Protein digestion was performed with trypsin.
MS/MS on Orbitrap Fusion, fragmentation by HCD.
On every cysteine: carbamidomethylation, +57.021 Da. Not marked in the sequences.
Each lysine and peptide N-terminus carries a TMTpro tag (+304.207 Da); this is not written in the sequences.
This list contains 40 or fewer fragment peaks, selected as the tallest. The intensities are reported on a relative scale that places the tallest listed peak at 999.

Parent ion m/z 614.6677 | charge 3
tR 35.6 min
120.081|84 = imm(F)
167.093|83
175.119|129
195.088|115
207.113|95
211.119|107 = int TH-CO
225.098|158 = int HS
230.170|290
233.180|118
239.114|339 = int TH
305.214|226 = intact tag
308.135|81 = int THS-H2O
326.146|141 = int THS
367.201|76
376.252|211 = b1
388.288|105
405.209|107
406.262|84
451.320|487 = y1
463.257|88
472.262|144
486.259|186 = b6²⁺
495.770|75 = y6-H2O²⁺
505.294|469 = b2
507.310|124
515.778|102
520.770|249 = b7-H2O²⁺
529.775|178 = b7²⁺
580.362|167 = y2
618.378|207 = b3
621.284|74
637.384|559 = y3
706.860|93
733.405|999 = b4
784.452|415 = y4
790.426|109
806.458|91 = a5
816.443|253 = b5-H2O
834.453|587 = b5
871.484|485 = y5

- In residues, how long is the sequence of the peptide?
  Number of residues: 11.

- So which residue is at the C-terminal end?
  The residue is lysine (K).

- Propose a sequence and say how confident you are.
  AEIDTHSFGEK
Confidence in the match: 0.99